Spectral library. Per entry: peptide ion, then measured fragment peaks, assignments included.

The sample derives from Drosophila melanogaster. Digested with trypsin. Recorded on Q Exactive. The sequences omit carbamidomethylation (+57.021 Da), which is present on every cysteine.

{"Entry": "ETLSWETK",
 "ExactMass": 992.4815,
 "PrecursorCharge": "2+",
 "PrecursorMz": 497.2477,
 "mass": [102.055,120.081,129.102,130.086,136.076,140.071,141.102,147.113,159.092,173.129,175.119,185.092,201.123,203.103,213.087,235.108,246.124,247.106,248.160,251.103,274.119,338.182,359.192,377.202,529.298,563.284,633.311,650.314,680.345,693.147,696.368,716.336,719.330,730.400,763.391,764.400,768.375,809.396,879.364,883.509],
 "i": [229,317,731,207,509,218,153,361,185,172,291,220,132,148,224,244,93,92,450,398,218,93,393,223,171,407,95,999,280,182,101,483,93,112,183,381,108,165,247,289],
 "label": ["a1","","y1-H2O","y1-NH3","","","","y1","Imm-W","","","","","a2","b2-H2O","","","","y2","","","","y3-H2O","y3","","y4","","y5","","","","","","","y6","","","","",""]}
How sure: almost certain

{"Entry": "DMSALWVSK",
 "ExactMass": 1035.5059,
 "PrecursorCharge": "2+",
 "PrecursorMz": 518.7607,
 "mass": [104.052,120.081,129.102,130.086,136.076,147.113,149.045,153.066,159.058,159.077,159.092,167.055,171.076,216.134,219.080,225.043,234.145,239.094,247.075,254.150,272.158,299.062,300.171,316.096,333.213,334.106,344.977,359.030,371.206,387.132,415.036,430.244,440.226,455.262,458.240,557.305,632.378,703.415,772.435,790.446],
 "i": [103,129,90,67,54,103,53,99,46,36,331,142,987,52,956,28,267,49,208,43,98,670,96,88,217,58,124,92,75,52,92,48,25,29,218,103,259,224,41,999],
 "label": ["Imm-M","","y1-H2O","y1-NH3","","y1","","","","int(SA)","Imm-W","","","y2-H2O","a2","","y2","","b2","int(SAL-H2O)","int(SAL)","","int(LW)","b3-H2O","y3","b3","","","int(ALW)","b4-H2O","","","","","int(SALW)","","y5","y6","y7-H2O","y7"]}
How sure: almost certain

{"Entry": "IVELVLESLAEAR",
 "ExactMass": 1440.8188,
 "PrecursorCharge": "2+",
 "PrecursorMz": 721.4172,
 "mass": [102.056,120.081,129.102,136.076,159.092,175.119,185.165,201.124,213.160,215.139,229.118,243.134,244.166,246.155,326.243,342.202,375.199,427.291,441.269,446.236,455.287,509.334,554.354,559.316,646.351,685.393,749.384,775.393,849.409,863.487,870.467,885.489,888.482,963.522,987.546,989.567,1100.629,1229.672,1231.667,1328.723],
 "i": [31,114,52,53,26,68,393,53,340,80,58,112,30,131,17,531,48,60,68,107,248,18,31,56,281,20,69,505,17,19,23,25,999,44,583,17,143,385,19,17],
 "label": ["Imm-E","","","","","y1","a2","int(SL)","b2","int(EL-CO)","int(VE)","int(EL)","","y2","int(LVL)","b3","y3","a4","int(VELV)","y4","b4","","b5","y5","y6","","","y7","","","y8-H2O","","y8","","y9","","y10","y11","",""]}
How sure: almost certain

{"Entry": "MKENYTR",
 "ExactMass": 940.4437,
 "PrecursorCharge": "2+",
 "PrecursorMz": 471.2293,
 "mass": [101.070,104.053,112.088,129.103,136.076,147.113,158.093,175.120,187.144,215.121,215.139,260.143,276.168,286.141,338.182,389.185,397.697,405.710,406.211,412.194,419.199,431.202,439.228,439.711,454.211,541.233,553.273,566.223,605.233,662.256,664.309,665.301,682.316,726.256,728.246,810.408,811.417,822.384,924.418,949.107],
 "i": [26,179,19,962,44,23,40,146,324,28,41,68,32,26,99,73,86,125,354,32,22,22,86,469,29,20,292,22,32,230,33,84,999,146,21,160,327,25,67,23],
 "label": ["","Imm-M","Imm-R-NH3","","Imm-Y","","y1-NH3","y1","","","","b2","y2","","","b3","","y6++","","","","","y3","","","","y4","","","","y5-H2O","y5-NH3","y5","","","y6","","","",""]}
How sure: almost certain

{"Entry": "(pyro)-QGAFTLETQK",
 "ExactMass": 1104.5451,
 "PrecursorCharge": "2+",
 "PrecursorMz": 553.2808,
 "mass": [101.070,110.072,120.081,130.086,136.076,147.113,159.092,175.119,187.144,191.117,199.180,201.123,215.139,221.127,229.118,240.135,249.123,257.161,257.197,258.143,275.171,307.143,343.234,344.181,359.170,376.219,387.167,461.219,470.202,487.250,488.209,505.261,544.777,555.288,584.292,618.346,701.378,719.395,876.356,1114.497],
 "i": [72,103,999,89,106,170,45,48,220,47,23,199,96,31,53,24,49,45,180,96,48,55,24,25,85,235,57,79,277,61,130,246,35,68,27,335,27,381,36,24],
 "label": ["Imm-Q","","Imm-F","y1-NH3","","y1","","","int(TL-CO)","","","","int(TL)","int(FT-CO)","","","int(FT)","y2-H2O","","y2-NH3","y2","","","int(TLE)","a4","y3","b4","","b5-H2O","y4-H2O","b5","y4","","","","y5","y6-H2O","y6","",""]}
How sure: almost certain